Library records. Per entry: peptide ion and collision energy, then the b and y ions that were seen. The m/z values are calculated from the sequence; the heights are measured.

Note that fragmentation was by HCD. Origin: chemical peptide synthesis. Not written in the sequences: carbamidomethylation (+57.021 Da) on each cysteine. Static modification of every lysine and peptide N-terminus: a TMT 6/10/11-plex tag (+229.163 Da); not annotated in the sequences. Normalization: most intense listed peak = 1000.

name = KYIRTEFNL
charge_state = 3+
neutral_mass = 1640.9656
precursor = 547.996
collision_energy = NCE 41
#Mass | Intensity | Ion
132.1019 | 345 | y1
246.1448 | 138 | y2
294.2177 | 396 | b1++
375.7494 | 1000 | b2++
432.2914 | 707 | b3++
560.8658 | 86 | b5++
587.4281 | 241 | b1
625.3871 | 604 | b6++
698.9213 | 103 | b7++
750.4915 | 121 | b2
755.9427 | 138 | b8++
779.4046 | 103 | y6
892.4887 | 69 | y7
1055.5520 | 121 | y8

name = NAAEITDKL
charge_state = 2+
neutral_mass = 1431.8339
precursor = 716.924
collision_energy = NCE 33
#Mass | Intensity | Ion
344.2131 | 330 | b1
415.2502 | 270 | b2
486.2874 | 260 | b3
489.3598 | 1000 | y2
604.3867 | 90 | y3
615.3300 | 410 | b4
651.3769 | 290 | b8++
705.4344 | 310 | y4
728.4140 | 260 | b5
818.5185 | 220 | y5
829.4617 | 70 | b6
944.4886 | 650 | b7
947.5611 | 170 | y6
1018.5982 | 200 | y7
1089.6353 | 190 | y8

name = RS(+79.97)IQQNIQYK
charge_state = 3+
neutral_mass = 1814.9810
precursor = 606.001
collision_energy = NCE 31
#Mass | Intensity | Ion
193.6393 | 50 | b1++
277.1385 | 360 | b2++
334.2025 | 20 | y3++
376.2757 | 670 | y1
386.2713 | 70 | b1
397.7098 | 390 | b4++
461.7391 | 350 | b5++
518.7606 | 760 | b6++
539.3391 | 1000 | y2
575.3026 | 260 | b7++
639.3318 | 170 | b8++
667.3976 | 900 | y3
780.4817 | 250 | y4
794.4123 | 50 | b4
894.5247 | 170 | y5
1022.5832 | 80 | y6
1036.5138 | 40 | b6
1150.6418 | 30 | y7

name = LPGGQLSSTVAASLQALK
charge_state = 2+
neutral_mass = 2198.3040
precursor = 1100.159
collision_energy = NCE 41
#Mass | Intensity | Ion
343.2543 | 1000 | b1
376.2757 | 820 | y1
489.3598 | 410 | y2
497.3285 | 120 | b3
554.3500 | 100 | b4
560.3969 | 440 | y3
682.4086 | 380 | b5
688.4555 | 230 | y4
795.4926 | 200 | b6
801.5396 | 150 | y5
882.5247 | 110 | b7
888.5716 | 240 | y6
959.6087 | 170 | y7
969.5566 | 70 | b8
1030.6458 | 210 | y8
1070.6044 | 110 | b9
1129.7142 | 70 | y9
1169.6727 | 50 | b10
1230.7620 | 60 | y10
1240.7098 | 60 | b11
1317.7939 | 50 | y11

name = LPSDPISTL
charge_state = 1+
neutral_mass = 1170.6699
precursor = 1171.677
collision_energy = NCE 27
#Mass | Intensity | Ion
343.2543 | 200 | b1
527.3391 | 30 | b3
530.3184 | 60 | y5
642.3660 | 1000 | b4
645.3454 | 10 | y6
739.4188 | 10 | b5
829.4302 | 290 | y8
852.5028 | 110 | b6
939.5349 | 50 | b7
1040.5825 | 50 | b8

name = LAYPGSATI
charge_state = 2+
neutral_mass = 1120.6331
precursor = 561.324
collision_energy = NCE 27
#Mass | Intensity | Ion
132.1019 | 120 | y1
233.1496 | 770 | y2
304.1867 | 20 | y3
343.2543 | 70 | b1
414.2914 | 100 | b2
545.2930 | 210 | y6
577.3547 | 1000 | b3
731.4290 | 300 | b5
818.4610 | 420 | b6
889.4981 | 770 | b7
990.5458 | 130 | b8

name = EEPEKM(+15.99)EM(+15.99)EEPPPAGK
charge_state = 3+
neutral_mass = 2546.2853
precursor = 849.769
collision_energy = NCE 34
#Mass | Intensity | Ion
301.1972 | 130 | y4++
349.7236 | 430 | y5++
359.2128 | 120 | b1
376.2757 | 50 | y1
398.2499 | 750 | y6++
433.2972 | 120 | y2
488.2554 | 280 | b2
504.3343 | 50 | y3
536.3080 | 80 | b5++
601.3871 | 380 | y4
609.8257 | 40 | b6++
674.3470 | 100 | b7++
698.4398 | 560 | y5
714.3508 | 60 | b4
747.8647 | 50 | b8++
795.4926 | 1000 | y6
812.3859 | 150 | b9++
876.9072 | 330 | b10++
917.4781 | 20 | y12++
924.5352 | 50 | y7
925.4337 | 70 | b11++
1030.5259 | 20 | y14++
1053.5778 | 40 | y8
1071.6086 | 10 | b5

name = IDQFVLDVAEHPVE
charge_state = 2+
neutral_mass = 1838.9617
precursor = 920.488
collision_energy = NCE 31
#Mass | Intensity | Ion
247.1288 | 90 | y2
343.2543 | 190 | b1
344.1816 | 880 | y3
458.2812 | 520 | b2
481.2405 | 280 | y4
586.3398 | 140 | b3
610.2831 | 50 | y5
681.3203 | 80 | y6
733.4082 | 270 | b4
748.9009 | 810 | b11++
780.3887 | 130 | y7
797.4274 | 180 | b12++
832.4766 | 440 | b5
846.9615 | 250 | b13++
945.5607 | 200 | b6
1060.5876 | 870 | b7
1159.6560 | 300 | b8
1230.6931 | 340 | b9
1359.7357 | 1000 | b10

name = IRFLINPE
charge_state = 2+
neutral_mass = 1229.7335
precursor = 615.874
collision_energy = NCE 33
#Mass | Intensity | Ion
245.1132 | 1000 | y2
359.1561 | 91 | y3
380.2576 | 45 | b4++
436.7996 | 91 | b5++
493.8211 | 545 | b6++
542.3475 | 91 | b7++
759.5079 | 45 | b4
872.5919 | 91 | b5
986.6348 | 273 | b6

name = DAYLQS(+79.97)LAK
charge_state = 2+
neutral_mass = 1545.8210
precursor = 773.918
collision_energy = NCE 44
#Mass | Intensity | Ion
345.1971 | 1000 | b1
364.2013 | 10 | y4++
376.2757 | 530 | y1
416.2343 | 870 | b2
447.3128 | 290 | y2
560.3969 | 120 | y3
579.2976 | 850 | b3
692.3817 | 270 | b4
820.4402 | 110 | b5

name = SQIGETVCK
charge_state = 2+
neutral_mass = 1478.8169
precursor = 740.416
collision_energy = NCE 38
#Mass | Intensity | Ion
317.2022 | 450 | b1
376.2757 | 890 | y1
445.2608 | 1000 | b2
536.3064 | 660 | y2
558.3448 | 430 | b3
615.3663 | 170 | b4
635.3748 | 190 | y3
736.4225 | 420 | y4
744.4089 | 460 | b5
845.4566 | 380 | b6
922.4865 | 720 | y6
944.5250 | 190 | b7
1035.5706 | 230 | y7
1104.5557 | 180 | b8
1163.6292 | 140 | y8

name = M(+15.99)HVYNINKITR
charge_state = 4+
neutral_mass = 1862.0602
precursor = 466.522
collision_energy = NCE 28
#Mass | Intensity | Ion
175.1190 | 40 | y1
257.6359 | 200 | b2++
307.1701 | 230 | b3++
373.7579 | 20 | y4++
377.2056 | 20 | b1
388.7018 | 70 | b4++
389.2507 | 10 | y3
417.5854 | 20 | y8+++
430.7794 | 160 | y5++
445.7232 | 70 | b5++
487.3214 | 160 | y6++
492.2795 | 30 | b8+++
496.2946 | 10 | y10+++
502.2653 | 10 | b6++
514.2645 | 420 | b2
544.3429 | 620 | y7++
613.3329 | 50 | b3
625.8746 | 1000 | y8++
675.4088 | 90 | y9++